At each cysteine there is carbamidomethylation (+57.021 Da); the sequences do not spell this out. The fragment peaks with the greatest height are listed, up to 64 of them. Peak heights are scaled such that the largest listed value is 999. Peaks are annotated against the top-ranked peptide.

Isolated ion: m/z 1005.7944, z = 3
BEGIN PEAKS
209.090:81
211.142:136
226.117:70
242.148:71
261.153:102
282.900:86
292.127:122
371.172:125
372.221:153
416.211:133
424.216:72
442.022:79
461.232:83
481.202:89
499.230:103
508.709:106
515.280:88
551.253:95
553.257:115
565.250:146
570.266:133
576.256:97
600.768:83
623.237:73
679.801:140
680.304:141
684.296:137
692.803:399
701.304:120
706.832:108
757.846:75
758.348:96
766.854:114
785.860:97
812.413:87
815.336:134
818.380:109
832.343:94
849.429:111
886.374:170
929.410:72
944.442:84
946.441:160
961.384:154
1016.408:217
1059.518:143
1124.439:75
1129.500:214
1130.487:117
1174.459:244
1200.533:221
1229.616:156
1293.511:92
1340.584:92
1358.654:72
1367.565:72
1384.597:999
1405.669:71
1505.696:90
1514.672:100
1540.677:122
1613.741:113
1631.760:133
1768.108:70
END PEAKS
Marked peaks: 261.153 = y2 +NK, 424.216 = y3 +Y, 553.257 = y4 +E, 684.296 = y5 +M, 815.336 = y6 +M, 886.374 = y7 +A, 1174.459 = y9 +CQ, 1384.597 = y11 +PI, 692.803 = y11++, 1540.677 = y13 +GV, 766.854 = b15++, 1631.760 = b16 +V, 1367.565 = y11-NH3, 209.090 = b2-H2O, 623.237 = b6-H2O, 1016.408 = b9-H2O, 508.709 = b9-H2O++, 1129.500 = b10-H2O, 565.250 = b10-H2O++, 1200.533 = b11-H2O, 600.768 = b11-H2O++, 679.801 = b13-H2O++, 1514.672 = b15-H2O, 757.846 = b15-H2O++, 1613.741 = b16-H2O, 211.142 = int. PI, 242.148 = int. QL, 371.172 = int. PIC, 499.230 = int. PICQ, 570.266 = int. PICQA, 701.304 = int. PICQAM, 680.304 = b13-H2O++ isotope, 758.348 = b15-H2O++ isotope
Top candidate: EPGDNQQHQLAGTVGVPICQAMMEYNK, probability 0.90
Mods: only the fixed ones
Formula: C126H199N37O43S3
Mass error: -2.4 ppm
Share of listed intensity explained: 63%
Backbone bonds with an ion: 10 of 26
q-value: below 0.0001
Protein match: Tetratricopeptide repeat protein 38 (TTC38, A0A671YTU2)
Location: 364-390
Protein's organism: Sparus aurata
Neutral mass: 3014.361 Da

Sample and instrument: Sample source (organism): Sparus aurata. Protease: trypsin. The measurements were made on Q Exactive.